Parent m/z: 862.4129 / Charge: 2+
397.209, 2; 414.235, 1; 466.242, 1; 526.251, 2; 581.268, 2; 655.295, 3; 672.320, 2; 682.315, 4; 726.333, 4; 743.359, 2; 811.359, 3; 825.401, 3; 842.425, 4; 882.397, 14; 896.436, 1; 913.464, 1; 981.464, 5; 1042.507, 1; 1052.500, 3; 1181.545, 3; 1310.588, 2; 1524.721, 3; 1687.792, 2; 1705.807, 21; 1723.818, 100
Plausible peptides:
  QAK(+86.04)EEAVAETDQYR - strong
Calculated monoisotopic mass: 1722.8061 Da
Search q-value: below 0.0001
Precursor neutral mass: 1722.811 Da
Order not shown by the fragments: Q1-A2, Q12-R14
Peak annotations: [(397.209, "b3-NH3"), (414.235, "b3"), (466.242, "y3"), (526.251, "b4-NH3"), (581.268, "y4"), (655.295, "b5-NH3"), (672.320, "b5"), (682.315, "y5"), (726.333, "b6-NH3"), (743.359, "b6"), (811.359, "y6"), (825.401, "b7-NH3"), (842.425, "b7"), (882.397, "y7"), (896.436, "b8-NH3"), (913.464, "b8"), (981.464, "y8"), (1042.507, "b9"), (1052.500, "y9"), (1181.545, "y10"), (1310.588, "y11"), (1524.721, "y12"), (1723.818, "precursor")]

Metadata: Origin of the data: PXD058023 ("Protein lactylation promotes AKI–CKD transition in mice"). This sample is of Mus musculus origin. Conditions of this sample: material: kidney. The protease here was trypsin. Instrument used: timsTOF Pro. Peaks come from MaxQuant's processed lists, in which most multiply charged fragments are given as 1+.